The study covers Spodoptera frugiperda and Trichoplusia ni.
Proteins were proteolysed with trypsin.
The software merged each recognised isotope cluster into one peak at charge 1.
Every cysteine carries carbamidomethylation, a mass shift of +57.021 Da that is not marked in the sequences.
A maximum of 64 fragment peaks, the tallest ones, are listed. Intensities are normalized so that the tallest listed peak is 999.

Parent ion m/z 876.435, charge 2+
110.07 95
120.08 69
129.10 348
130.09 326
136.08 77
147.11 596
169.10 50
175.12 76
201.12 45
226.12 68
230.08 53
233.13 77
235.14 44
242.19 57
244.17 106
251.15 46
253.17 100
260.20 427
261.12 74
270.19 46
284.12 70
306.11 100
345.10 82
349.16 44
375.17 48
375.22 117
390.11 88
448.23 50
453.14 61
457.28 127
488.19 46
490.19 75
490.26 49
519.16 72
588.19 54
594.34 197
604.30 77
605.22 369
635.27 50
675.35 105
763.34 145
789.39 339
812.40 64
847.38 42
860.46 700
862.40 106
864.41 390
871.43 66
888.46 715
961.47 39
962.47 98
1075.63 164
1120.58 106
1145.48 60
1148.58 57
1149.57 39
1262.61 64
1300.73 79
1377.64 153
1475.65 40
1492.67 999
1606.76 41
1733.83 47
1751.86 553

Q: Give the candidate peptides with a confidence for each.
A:
1) IREFENVPYNDDIK (99%)

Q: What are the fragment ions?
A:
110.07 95 ?
120.08 69 imm. F
129.10 348 y1-18
130.09 326 y1-17
136.08 77 imm. Y
147.11 596 y1
169.10 50 ?
175.12 76 ?
201.12 45 ?
226.12 68 ?
230.08 53 ND internal
233.13 77 PY-28 internal
235.14 44 ?
242.19 57 y2-18
244.17 106 ?
251.15 46 ?
253.17 100 b2-17
260.20 427 y2
261.12 74 PY internal
270.19 46 b2
284.12 70 ?
306.11 100 ?
345.10 82 NDD internal
349.16 44 ?
375.17 48 PYN internal
375.22 117 y3
390.11 88 ?
448.23 50 ?
453.14 61 ?
457.28 127 ?
488.19 46 ?
490.19 75 ?
490.26 49 y4
519.16 72 ?
588.19 54 ?
594.34 197 ?
604.30 77 y5
605.22 369 PYNDD internal
635.27 50 ?
675.35 105 b5
763.34 145 ?
789.39 339 b6
812.40 64 ?
847.38 42 y7-17
860.46 700 a7
862.40 106 ?
864.41 390 y7
871.43 66 b7-17
888.46 715 b7
961.47 39 ?
962.47 98 ?
1075.63 164 ?
1120.58 106 a9
1145.48 60 ?
1148.58 57 b9
1149.57 39 ?
1262.61 64 b10
1300.73 79 ?
1377.64 153 b11
1475.65 40 b12-17
1492.67 999 b12
1606.76 41 ?
1733.83 47 ?
1751.86 553 parent